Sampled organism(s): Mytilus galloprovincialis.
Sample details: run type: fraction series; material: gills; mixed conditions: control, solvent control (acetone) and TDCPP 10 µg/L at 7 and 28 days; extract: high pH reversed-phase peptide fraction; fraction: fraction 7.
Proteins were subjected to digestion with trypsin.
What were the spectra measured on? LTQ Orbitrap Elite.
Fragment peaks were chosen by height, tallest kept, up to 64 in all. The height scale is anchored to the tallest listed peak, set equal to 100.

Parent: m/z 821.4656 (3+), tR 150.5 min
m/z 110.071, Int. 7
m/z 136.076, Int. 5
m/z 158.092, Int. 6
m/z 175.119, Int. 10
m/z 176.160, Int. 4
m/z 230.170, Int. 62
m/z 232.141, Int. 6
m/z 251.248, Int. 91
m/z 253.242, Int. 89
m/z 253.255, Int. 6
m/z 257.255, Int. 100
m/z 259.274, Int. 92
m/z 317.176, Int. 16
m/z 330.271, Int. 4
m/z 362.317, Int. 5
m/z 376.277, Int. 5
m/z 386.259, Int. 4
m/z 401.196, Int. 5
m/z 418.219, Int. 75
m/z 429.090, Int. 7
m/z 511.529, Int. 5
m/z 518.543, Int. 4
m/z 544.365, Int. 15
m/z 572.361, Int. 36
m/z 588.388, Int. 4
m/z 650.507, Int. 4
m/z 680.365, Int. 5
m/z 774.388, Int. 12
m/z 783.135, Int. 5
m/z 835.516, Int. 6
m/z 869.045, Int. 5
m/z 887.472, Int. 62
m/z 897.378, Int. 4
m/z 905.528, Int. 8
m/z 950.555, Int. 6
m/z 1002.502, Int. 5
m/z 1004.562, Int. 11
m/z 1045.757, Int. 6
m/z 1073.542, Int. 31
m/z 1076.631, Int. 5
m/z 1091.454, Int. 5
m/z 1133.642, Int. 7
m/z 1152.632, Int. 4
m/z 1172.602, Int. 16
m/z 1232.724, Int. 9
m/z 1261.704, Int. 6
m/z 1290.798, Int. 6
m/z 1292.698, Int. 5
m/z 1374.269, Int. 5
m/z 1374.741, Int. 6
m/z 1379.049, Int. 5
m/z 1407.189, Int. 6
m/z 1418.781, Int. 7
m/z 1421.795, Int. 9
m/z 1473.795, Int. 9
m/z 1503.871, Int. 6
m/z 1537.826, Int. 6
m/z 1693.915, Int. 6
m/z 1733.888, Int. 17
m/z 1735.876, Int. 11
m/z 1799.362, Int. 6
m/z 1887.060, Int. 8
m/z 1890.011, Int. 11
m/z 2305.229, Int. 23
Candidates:
#1 [Acetyl]-TAK[TMT6plex]PTYK[TMT6plex]VADIGLADWGR - 0.99
Molecular formula: C107[13C]8H182N26[15N]2O31; Calculated mass: 2461.3735 Da; Precursor error: +0.6 ppm; Explained intensity: 33%; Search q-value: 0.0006; Protein match: Adenosylhomocysteinase (MGAL_10B091492, A0A8B6DSL8); Protein positions: 2-19; Organism: Mytilus galloprovincialis; Neutral mass: 2461.375 Da; Order taken from the database: T1-K3, P4-K7, G12-D15
Annotated peaks: 136.076: Imm-Y, 158.092: y1-NH3, 175.119: y1, 230.170: cleaved tag, 232.141: y2, 401.196: y3-NH3, 418.219: y3, 544.365: a3, 572.361: b3, 774.388: y7, 887.472: y8, 1002.502: y9, 1073.542: y10, 1172.602: y11